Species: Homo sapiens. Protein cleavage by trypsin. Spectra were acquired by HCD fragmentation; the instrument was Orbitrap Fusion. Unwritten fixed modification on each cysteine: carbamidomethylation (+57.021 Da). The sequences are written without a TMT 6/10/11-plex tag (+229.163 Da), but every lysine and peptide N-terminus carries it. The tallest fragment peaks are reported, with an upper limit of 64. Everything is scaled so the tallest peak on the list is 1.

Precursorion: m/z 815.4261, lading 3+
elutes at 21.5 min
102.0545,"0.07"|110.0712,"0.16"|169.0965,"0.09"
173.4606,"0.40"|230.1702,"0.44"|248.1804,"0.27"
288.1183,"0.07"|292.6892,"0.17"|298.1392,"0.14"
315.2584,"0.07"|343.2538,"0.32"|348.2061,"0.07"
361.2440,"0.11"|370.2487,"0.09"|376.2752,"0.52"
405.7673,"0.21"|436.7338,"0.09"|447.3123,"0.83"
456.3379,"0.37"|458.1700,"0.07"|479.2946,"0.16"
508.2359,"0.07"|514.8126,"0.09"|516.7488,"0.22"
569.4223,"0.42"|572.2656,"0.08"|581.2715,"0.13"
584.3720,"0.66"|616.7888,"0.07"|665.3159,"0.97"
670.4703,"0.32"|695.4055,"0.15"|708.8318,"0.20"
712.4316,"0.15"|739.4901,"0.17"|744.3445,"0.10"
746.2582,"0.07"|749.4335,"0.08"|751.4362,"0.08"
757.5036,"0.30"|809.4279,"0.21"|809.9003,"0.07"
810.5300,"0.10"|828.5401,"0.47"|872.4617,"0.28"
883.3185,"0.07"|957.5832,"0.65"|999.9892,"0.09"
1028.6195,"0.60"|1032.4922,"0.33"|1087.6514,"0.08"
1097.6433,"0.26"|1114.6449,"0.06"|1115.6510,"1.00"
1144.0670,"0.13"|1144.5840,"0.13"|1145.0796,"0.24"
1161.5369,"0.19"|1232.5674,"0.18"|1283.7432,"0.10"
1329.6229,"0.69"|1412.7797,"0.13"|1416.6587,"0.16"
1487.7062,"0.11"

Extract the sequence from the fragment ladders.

Neutral precursor mass: 2443.256 Da, from m/z 815.4261 at charge 3+.

y ions, from the C-terminus, starting at water plus a proton (19.018):
y1 376.2752: +357.2574 = K(+229.16)
y2 447.3123: +71.0371 = A
y3 584.3720: +137.0597 = H
y4 712.4316: +128.0596 = Q
y5 872.4617: +160.0301 = C(+57.02)
y6 1032.4922: +160.0305 = C(+57.02)
y7 1161.5369: +129.0447 = E
y8 1232.5674: +71.0305 = A
y9 1329.6229: +97.0555 = P
y10 1416.6587: +87.0358 = S
y11 1487.7062: +71.0475 = A
From: last y ion; to: whole peptide (MH+); difference: 956.56 = a gap, left open

b series, read from the N-terminus, starting from a proton (1.007):
b1 343.2538: +342.2465 = L/I with the terminal +229.16
b2 456.3379: +113.0841 = L/I
b3 569.4223: +113.0844 = L/I
b4 670.4703: +101.0480 = T
b5 757.5036: +87.0333 = S
b6 828.5401: +71.0365 = A
b7 957.5832: +129.0431 = E
b8 1028.6195: +71.0363 = A
b9 1115.6510: +87.0315 = S
b11 1283.7432: +168.0922 = a gap consistent with A + P
b12 1412.7797: +129.0365 = E

Matched to LIITSAEASPAECCQHAK, 2443.261 Da calc. These steps cannot tell L from I.

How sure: 99%
Annotation:
y1 376.2752
y2 447.3123
y3 584.3720
y3++ 292.6892
y4 712.4316
y5 872.4617
y5++ 436.7338
y6 1032.4922
y6++ 516.7488
y7 1161.5369
y7++ 581.2715
y8 1232.5674
y8++ 616.7888
y9 1329.6229
y9++ 665.3159
y10 1416.6587
y10++ 708.8318
y11 1487.7062
y11++ 744.3445
b1 343.2538
b2 456.3379
b3 569.4223
b4 670.4703
b5 757.5036
b6 828.5401
b7 957.5832
b8 1028.6195
b9 1115.6510
b11 1283.7432
b12 1412.7797
y4-NH3 695.4055
y4-NH3++ 348.2061
y6-NH3++ 508.2359
y7-H2O++ 572.2656
b5-H2O 739.4901
b6-H2O 810.5300
b9-H2O 1097.6433
a1 315.2584
a9 1087.6514
precursor-H2O+++ 809.4279
int(PA) 169.0965
int(SAE) 288.1183
int(PAE) 298.1392
int(PAEC) 458.1700
int(PAECCQ) 746.2582
imm. E 102.0545
imm. H 110.0712
whole tag 230.1702